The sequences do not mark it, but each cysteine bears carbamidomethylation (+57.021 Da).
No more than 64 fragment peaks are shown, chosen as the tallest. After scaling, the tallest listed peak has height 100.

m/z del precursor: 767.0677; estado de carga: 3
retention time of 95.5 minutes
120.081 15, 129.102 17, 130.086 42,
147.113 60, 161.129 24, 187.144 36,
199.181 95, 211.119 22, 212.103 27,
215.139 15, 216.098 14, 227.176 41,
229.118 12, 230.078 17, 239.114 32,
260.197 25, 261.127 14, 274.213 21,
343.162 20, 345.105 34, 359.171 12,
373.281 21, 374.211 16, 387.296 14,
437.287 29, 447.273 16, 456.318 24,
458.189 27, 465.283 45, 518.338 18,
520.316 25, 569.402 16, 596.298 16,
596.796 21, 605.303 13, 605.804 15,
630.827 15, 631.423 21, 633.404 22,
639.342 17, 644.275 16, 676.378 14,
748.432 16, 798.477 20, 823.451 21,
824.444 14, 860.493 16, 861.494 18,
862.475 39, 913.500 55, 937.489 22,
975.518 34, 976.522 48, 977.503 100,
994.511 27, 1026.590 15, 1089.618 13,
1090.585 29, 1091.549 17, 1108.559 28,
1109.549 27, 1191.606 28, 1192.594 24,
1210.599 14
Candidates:
1. IITHPNFNGNTLDNDIM[Oxidation]LIK, 0.90
Theoretical neutral mass: 2298.1678 Da; Mass error: +5.8 ppm; Explained intensity: 77%; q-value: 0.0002; From protein: Trypsin (P00761); Residues: 78-97; Neutral mass: 2298.181 Da; Order taken from the database: T3-H4, P5-N6
Labelled peaks: 120.081 -> imm. F | 129.102 -> y1-H2O | 130.086 -> y1-NH3 | 147.113 -> y1 | 187.144 -> y3^2 | 199.181 -> a2 | 211.119 -> TH-CO internal | 212.103 -> PN internal | 215.139 -> IT internal | 216.098 -> NT internal | 227.176 -> b2 | 229.118 -> LD internal | 230.078 -> DN internal | 239.114 -> TH internal | 260.197 -> y2 | 261.127 -> IM[Oxidation] internal | 343.162 -> LDN internal | 345.105 -> DND internal | 359.171 -> PNF internal | 373.281 -> y3 | 374.211 -> IM[Oxidation]L internal | 437.287 -> a4 | 447.273 -> b4-H2O | 456.318 -> y4-CH4SO | 458.189 -> LDND internal | 465.283 -> b4 | 520.316 -> y4 | 569.402 -> y5-CH4SO | 596.298 -> b11-H2O^2 | 596.796 -> b11-NH3^2 | 605.303 -> b11^2 | 605.804 -> b11^2 iso1 | 633.404 -> y5 | 644.275 -> PNFNGN internal | 676.378 -> b6 | 748.432 -> y6 | 798.477 -> y7-CH4SO | 823.451 -> b7 | 862.475 -> y7 | 913.500 -> y8-CH4SO | 937.489 -> b8 | 977.503 -> y8 | 994.511 -> b9 | 1026.590 -> y9-CH4SO | 1090.585 -> y9 | 1108.559 -> b10

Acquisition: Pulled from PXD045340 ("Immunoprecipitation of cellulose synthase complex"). The material is from Arabidopsis thaliana. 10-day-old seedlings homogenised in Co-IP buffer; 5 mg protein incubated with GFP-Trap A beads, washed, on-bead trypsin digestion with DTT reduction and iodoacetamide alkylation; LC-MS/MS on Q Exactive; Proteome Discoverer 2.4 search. The sample: material: seedlings; genotype: expressing LTi6b-GFP; treatment: control bait LTi6b-GFP; time: 10 days old; extract: GFP-Trap immunoprecipitation, on-bead trypsin digest. Protease used: trypsin. Instrument used: Q Exactive. Fragmentation used: HCD.